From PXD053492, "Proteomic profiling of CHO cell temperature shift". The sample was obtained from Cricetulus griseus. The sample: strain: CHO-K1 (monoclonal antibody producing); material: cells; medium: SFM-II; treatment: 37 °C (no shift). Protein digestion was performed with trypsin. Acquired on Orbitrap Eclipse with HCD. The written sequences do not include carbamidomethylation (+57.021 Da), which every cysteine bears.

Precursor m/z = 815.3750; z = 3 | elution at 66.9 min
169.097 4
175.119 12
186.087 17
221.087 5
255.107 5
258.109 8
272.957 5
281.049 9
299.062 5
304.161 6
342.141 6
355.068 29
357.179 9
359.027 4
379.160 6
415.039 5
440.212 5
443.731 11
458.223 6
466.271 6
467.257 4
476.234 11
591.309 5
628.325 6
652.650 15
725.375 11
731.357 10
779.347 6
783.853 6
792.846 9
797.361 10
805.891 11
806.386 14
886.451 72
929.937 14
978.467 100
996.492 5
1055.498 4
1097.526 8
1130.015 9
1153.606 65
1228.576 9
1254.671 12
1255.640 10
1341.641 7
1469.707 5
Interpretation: NASSEPPEYQLMTGEQIHQER [99%]
Calculated mass: 2443.1074 Da
Error: -1.7 ppm
Bond coverage: 10 of 20
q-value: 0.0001
Order taken from the database: N1-A2, S3-E5, P7-Y9, G14-Q19
What each peak is:
- 175.119: y1
- 186.087: b2
- 255.107: b3-H2O
- 304.161: y2
- 342.141: b4-H2O
- 929.937: y15^2+
- 978.467: y16^2+
- 996.492: y8
- 1097.526: y9
- 1130.015: y19^2+
- 1228.576: y10
- 1341.641: y11
- 1469.707: y12